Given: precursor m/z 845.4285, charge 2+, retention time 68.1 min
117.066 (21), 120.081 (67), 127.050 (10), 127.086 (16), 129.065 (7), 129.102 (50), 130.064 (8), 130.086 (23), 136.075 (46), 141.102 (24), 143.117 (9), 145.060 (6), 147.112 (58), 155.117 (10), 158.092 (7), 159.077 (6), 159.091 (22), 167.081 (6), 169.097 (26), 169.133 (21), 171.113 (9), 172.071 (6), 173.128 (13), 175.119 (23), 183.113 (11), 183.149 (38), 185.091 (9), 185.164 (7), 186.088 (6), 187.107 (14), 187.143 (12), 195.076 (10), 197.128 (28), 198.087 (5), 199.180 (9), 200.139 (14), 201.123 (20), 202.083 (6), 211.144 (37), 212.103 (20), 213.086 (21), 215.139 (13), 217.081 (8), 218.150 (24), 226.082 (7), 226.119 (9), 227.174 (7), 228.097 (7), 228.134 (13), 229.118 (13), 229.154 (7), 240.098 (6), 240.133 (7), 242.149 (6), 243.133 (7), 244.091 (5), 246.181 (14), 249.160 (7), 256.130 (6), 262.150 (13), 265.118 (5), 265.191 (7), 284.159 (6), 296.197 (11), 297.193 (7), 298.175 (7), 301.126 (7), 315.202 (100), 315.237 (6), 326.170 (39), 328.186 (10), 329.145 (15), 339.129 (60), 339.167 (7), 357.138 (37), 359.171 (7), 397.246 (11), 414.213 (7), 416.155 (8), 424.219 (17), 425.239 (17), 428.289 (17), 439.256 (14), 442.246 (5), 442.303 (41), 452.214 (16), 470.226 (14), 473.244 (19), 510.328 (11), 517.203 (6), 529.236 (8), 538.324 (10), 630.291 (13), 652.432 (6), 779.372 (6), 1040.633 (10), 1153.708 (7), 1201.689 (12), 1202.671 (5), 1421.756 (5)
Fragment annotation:
147.112,y1
218.150,y2
315.202,y3
428.289,y4
213.086,b2
357.138,b4
470.226,b5
129.102,y1-H2O
130.086,y1-NH3
200.139,y2-H2O
201.123,y2-NH3
297.193,y3-H2O
298.175,y3-NH3
195.076,b2-H2O
339.129,b4-H2O
452.214,b5-H2O
185.091,a2
329.145,a4
414.213,internal WNL
416.155,internal DWN
517.203,internal TDWN
529.236,internal DWNL
136.075,Y immonium
159.091,W immonium
First choice: [-17.0265]-QTGSLYTDWNLLPAK (99%)
Molecular formula: C78H116N18O24
Precursor error: +0.9 ppm
Matched intensity: 39%
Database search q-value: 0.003
Precursor neutral mass: 1688.842 Da
Probably co-isolated: LPLDVISTLSPLPVVK, charge 2, m/z 846.02; its peaks: b2 211.144, y2 246.181, b4 439.256, y4 442.303, b5 538.324, y10 1040.633

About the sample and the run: Digested with trypsin. Fragmentation technique: HCD.